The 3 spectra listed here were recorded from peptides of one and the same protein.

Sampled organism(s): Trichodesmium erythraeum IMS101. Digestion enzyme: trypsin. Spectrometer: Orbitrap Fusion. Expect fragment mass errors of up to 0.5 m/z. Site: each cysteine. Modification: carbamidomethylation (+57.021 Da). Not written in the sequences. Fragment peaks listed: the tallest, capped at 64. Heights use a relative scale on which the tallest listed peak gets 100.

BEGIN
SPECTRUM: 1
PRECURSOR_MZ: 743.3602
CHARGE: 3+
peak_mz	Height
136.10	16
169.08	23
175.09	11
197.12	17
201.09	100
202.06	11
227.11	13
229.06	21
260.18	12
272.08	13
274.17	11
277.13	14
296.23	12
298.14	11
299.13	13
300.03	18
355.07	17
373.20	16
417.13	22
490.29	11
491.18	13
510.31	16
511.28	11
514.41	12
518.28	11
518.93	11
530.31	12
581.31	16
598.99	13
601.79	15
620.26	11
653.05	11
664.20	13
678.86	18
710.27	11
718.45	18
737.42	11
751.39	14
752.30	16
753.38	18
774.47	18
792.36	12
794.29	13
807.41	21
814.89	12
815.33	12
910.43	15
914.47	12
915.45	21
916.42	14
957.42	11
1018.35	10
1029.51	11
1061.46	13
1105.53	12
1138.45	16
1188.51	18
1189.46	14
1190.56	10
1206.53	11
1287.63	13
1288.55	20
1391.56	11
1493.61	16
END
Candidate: DISALVHTADDYGCEAHLLK, probability 99%
Explained peaks: imm Y at 136.10 | a_2 at 201.09 | b_2 at 229.06 | y_2 at 260.18 | b_3-H2O at 298.14 | y_3 at 373.20 | y_4 at 510.31 | y_5 at 581.31 | y_6 at 710.27 | prec-H2O 3+ at 737.42 | y_14 2+ or b_15-H2O 2+ at 815.33 | y_8-NH3 at 910.43 | y_17 2+ at 957.42 | b_11 at 1138.45 | y_10-NH3 at 1188.51 | y_10-NH3 isotope at 1189.46 | y_12 at 1391.56

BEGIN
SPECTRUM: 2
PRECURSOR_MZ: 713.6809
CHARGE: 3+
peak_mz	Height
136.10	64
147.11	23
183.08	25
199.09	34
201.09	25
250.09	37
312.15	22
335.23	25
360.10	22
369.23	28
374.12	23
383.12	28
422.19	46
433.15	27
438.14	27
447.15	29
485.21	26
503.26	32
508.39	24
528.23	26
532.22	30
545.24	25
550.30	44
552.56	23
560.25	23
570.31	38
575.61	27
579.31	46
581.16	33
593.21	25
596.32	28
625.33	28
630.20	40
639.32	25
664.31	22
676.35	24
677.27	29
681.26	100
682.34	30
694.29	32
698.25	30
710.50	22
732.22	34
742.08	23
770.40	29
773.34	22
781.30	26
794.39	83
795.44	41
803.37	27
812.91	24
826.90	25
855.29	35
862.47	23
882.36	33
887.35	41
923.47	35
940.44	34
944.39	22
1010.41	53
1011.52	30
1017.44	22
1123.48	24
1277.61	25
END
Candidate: SGQSPIYEPGLSELMQSSTK, probability 99%
Explained peaks: imm Y at 136.10 | y_1 at 147.11 | y_3 at 335.23 | b_4 at 360.10 | y_4 at 422.19 | y_5-H2O at 532.22 | y_5 at 550.30 | b_6 at 570.31 | y_12 2+ at 639.32 | y_6-NH3 or b_13-H2O 2+ at 664.31 | y_6 at 681.26 | y_6 isotope at 682.34 | y_7 at 794.39 | b_8 at 862.47 | y_8 at 923.47 | y_9 at 1010.41 | y_9 isotope at 1011.52 | y_19-H2O 2+ at 1017.44 | y_10 at 1123.48 | y_12 at 1277.61

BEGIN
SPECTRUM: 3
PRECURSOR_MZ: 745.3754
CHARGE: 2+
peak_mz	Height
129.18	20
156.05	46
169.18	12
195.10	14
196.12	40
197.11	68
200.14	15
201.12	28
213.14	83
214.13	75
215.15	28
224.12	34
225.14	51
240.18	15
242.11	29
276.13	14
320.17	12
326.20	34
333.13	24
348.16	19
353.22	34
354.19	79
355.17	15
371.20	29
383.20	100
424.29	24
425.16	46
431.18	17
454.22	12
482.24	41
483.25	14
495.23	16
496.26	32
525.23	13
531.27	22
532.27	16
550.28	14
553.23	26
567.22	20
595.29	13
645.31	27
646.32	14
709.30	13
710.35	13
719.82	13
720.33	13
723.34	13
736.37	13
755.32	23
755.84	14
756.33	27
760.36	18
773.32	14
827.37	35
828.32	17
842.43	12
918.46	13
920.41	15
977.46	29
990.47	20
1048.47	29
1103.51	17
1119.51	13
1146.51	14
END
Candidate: QLEAAGFQYVGIGH, probability 99%
Explained peaks: y_1 at 156.05 | y_2-H2O at 195.10 | y_2 at 213.14 | b_2-H2O at 224.12 | b_2-NH3 at 225.14 | b_2 at 242.11 | y_3 at 326.20 | b_3-H2O at 353.22 | b_3-NH3 at 354.19 | b_3-NH3 isotope at 355.17 | b_3 at 371.20 | y_4 at 383.20 | b_4-H2O at 424.29 | b_4-NH3 at 425.16 | y_5 at 482.24 | y_5 isotope at 483.25 | b_5-H2O at 495.23 | b_5-NH3 at 496.26 | b_6-NH3 at 553.23 | y_6 at 645.31 | y_6 isotope at 646.32 | prec-H2O 2+ at 736.37 | y_7-NH3 at 756.33 | y_7 at 773.32 | b_8-H2O at 827.37 | y_8 at 920.41 | y_9 at 977.46 | b_9-H2O at 990.47 | y_10 at 1048.47 | y_11 at 1119.51 | b_11-H2O at 1146.51

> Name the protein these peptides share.
UDP-glucose 6-dehydrogenase (Tery_2477, Q111Y8).

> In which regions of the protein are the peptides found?
SGQSPIYEPGLSELMQSSTK (57-76), DISALVHTADDYGCEAHLLK (305-324), QLEAAGFQYVGIGH (458-471).

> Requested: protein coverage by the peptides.
They account for 54 of the protein's 471 residues (11%).